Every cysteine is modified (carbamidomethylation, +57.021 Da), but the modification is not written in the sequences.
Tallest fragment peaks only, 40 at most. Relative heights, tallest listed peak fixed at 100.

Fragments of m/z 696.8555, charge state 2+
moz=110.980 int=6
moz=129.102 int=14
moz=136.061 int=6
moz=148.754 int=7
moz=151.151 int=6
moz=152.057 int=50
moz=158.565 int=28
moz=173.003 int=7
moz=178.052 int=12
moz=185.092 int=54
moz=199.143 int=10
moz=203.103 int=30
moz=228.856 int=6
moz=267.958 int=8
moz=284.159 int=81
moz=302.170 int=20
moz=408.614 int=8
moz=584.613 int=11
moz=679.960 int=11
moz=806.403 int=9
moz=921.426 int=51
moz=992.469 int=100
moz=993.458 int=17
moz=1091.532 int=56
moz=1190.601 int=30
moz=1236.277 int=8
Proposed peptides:
1. TTVVADTGDIAAMK [90%]
Mods: none | Theoretical neutral mass: 1391.6966 Da | Precursor mass error: -0.1 ppm | Explained intensity: 70% | Backbone bonds with an ion: 5 of 13 | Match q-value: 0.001 | Protein's organism: Escherichia coli | Precursor neutral mass: 1391.696 Da | Cleavage: one end was not made by the enzyme
Peaks accounted for:
806.403 → y8
921.426 → y9
992.469 → y10
1091.532 → y11
1190.601 → y12
203.103 → b2
302.170 → b3
129.102 → y1-H2O
185.092 → b2-H2O
284.159 → b3-H2O
199.143 → internal-VV

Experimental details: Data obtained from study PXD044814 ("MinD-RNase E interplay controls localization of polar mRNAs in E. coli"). Sampled organism(s): Escherichia coli. Conditions of this sample: strain: chi1488 (minicell-producing); material: minicells (cell poles); extract: anti-GFP pull-down of MS2-GFP-bound RNA, on-bead tryptic digest. Proteolytic enzyme: trypsin. Source instrument: Q Exactive Plus. Processing: isotope clusters collapsed and converted to charge 1; other peaks left as measured.